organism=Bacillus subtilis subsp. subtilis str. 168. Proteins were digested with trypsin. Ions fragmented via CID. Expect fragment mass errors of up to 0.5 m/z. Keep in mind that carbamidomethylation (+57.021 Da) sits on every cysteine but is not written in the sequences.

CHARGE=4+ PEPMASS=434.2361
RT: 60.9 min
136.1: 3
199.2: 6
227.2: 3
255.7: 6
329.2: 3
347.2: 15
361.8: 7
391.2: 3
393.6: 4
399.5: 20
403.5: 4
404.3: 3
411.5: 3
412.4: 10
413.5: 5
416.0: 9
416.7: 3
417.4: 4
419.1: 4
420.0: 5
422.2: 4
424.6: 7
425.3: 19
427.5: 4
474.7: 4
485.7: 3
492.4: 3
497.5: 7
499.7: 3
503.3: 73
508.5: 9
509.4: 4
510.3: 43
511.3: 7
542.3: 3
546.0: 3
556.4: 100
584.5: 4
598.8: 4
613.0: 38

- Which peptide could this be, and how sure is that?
  LIPRTHDDYIYSLK 0.99

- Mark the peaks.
  556.4,b9 2+
503.3,y12 3+
510.3,y4
613.0,b10 2+
347.2,y3
508.5,y8 2+
511.3,y4 M+1
199.2,a2
417.4,b7 2+
329.2,y3-H2O
227.2,b2
136.1,immonium Y

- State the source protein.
  2,3-dihydroxybenzoate-AMP ligase (dhbE, P40871), residues 199 to 212.

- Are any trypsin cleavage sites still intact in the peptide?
  Total missed: 1 (after R4).

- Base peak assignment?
  The peak at m/z 556.4 is the ion b9 2+, which here means the first 9 residues (LIPRTHDDY), charge 2+.

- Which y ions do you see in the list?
  y3, y4, y8 and y12.